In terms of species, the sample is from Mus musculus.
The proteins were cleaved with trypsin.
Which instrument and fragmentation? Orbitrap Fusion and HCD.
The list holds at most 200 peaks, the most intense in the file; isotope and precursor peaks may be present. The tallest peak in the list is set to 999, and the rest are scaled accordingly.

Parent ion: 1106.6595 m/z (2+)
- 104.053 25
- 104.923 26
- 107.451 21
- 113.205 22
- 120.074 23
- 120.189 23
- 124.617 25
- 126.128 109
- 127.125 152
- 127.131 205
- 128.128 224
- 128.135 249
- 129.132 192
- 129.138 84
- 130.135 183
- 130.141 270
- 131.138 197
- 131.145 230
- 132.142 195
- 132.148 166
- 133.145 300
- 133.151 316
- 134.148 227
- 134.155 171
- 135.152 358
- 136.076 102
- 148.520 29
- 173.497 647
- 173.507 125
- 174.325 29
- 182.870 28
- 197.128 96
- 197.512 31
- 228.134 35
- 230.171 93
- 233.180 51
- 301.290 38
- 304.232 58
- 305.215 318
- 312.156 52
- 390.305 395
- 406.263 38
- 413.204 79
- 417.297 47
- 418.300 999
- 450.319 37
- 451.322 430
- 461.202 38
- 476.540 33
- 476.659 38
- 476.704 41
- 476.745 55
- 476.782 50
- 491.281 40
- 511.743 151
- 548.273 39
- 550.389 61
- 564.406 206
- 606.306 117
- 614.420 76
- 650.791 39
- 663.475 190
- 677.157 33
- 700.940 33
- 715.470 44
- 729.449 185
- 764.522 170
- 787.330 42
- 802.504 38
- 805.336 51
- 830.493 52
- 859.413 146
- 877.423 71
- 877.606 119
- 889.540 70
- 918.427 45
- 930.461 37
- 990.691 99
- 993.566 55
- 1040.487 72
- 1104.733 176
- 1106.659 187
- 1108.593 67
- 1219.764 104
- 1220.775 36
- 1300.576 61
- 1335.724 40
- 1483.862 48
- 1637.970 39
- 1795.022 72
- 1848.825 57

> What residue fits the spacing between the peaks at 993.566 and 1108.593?
It works out to 115.027, which fits asparagine (N) with deamidation (residue mass 115.027).

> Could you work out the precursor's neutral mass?
Applying (m/z − 1.00728) × 2 yields 2211.304 Da.

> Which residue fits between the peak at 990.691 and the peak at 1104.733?
Observed 114.042, residue mass 114.043, matched to asparagine (N).

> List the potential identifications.
(tmtpro)-IPVDTYN(deam)NILTVLK(tmtpro)
Certainty: near certain
Next best: none

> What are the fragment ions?
ion	m/z
tag reporter	126.13
tag reporter	127.13
tag reporter	127.13
tag reporter	128.13
tag reporter	128.14
tag reporter	129.13
tag reporter	129.14
tag reporter	130.14
tag reporter	130.14
tag reporter	131.14
tag reporter	131.15
tag reporter	132.14
tag reporter	132.15
tag reporter	133.15
tag reporter	133.15
tag reporter	134.15
tag reporter	134.16
tag reporter	135.15
immonium Y	136.08
int. PV	197.13
int. NI	228.13
intact tag	305.22
int. PVD	312.16
a1	390.31
int. PVDT	413.20
b1	418.30
y1	451.32
y2	564.41
b3	614.42
y3	663.48
b4	729.45
y4	764.52
a5	802.50
b5	830.49
y5	877.61
y6	990.69
b6	993.57
y7	1104.73
parent(2+)	1106.66
b7	1108.59
y8	1219.76
y8 isotope	1220.78
b9	1335.72
y10	1483.86
y13	1795.02

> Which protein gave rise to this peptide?
Vacuolar protein sorting-associated protein 35 (Vps35, Q9EQH3), residues 404 to 417.

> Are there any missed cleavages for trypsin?
It has none.

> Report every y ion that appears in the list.
y1, y2, y3, y4, y5, y6, y7, y8, y10 and y13.